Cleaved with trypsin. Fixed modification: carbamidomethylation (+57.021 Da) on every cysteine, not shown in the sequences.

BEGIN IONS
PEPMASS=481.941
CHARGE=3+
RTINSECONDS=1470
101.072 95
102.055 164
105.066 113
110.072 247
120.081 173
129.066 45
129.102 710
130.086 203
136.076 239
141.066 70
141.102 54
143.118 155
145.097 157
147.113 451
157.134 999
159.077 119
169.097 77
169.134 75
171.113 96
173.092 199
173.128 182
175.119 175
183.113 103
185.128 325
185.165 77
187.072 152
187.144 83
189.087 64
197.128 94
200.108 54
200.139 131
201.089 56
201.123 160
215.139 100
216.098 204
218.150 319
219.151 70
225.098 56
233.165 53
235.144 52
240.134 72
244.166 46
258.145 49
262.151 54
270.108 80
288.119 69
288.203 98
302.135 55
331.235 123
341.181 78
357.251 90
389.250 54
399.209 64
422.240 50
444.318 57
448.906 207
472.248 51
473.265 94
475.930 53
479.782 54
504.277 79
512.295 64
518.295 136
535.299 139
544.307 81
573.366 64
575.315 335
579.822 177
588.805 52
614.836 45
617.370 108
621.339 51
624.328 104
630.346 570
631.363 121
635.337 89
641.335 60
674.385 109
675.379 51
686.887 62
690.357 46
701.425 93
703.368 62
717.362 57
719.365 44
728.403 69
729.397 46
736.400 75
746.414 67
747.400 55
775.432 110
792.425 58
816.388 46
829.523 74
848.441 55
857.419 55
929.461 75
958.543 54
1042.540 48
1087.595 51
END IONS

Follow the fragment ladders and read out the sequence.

The precursor sits at m/z 481.941 with charge 3+, so the neutral mass is 1442.801 Da.

y ladder as read from the C-terminus, with water plus a proton (19.018) as the base:
y1 147.113: +128.095 = K
y2 218.150: +71.037 = A
y3 331.235: +113.085 = L/I
y4 444.318: +113.083 = L/I
y5 573.366: +129.048 = E
y6 701.425: +128.059 = Q
y7 829.523: +128.098 = K
y9 1087.595: +258.072 = a gap consistent with E + E
Gap between the last y ion and the whole peptide (MH+): 356.21 = residues not identified by this step

These singly charged ions give only part of the sequence: [gap 356.21][gap 258.072]KQELLAK. Each L may be isoleucine.

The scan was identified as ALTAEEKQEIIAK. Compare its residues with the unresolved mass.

The gap of 356.21 is ALTA, calculated 356.206.
The gap of 258.072 is EE, calculated 258.085.
The peptide's calculated mass is 1442.798 Da.

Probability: 99%
Interpreted peaks: imm Q 101.07; imm E 102.06; y1-H2O 129.10; y1-NH3 130.09; y1 147.11; a2 157.13; b2 185.13; y2-H2O 200.14; y2-NH3 201.12; y2 218.15; y2 13C 219.15; internal-TAE 302.14; y3 331.24; y4 444.32; y8(2+) 479.78; y9-H2O(2+) 535.30; y9(2+) 544.31; y5 573.37; y10(2+) 579.82; y11-H2O(2+) 621.34; y11(2+) 630.35; y12(2+) 686.89; y6 701.43; y7 829.52; y9 1087.60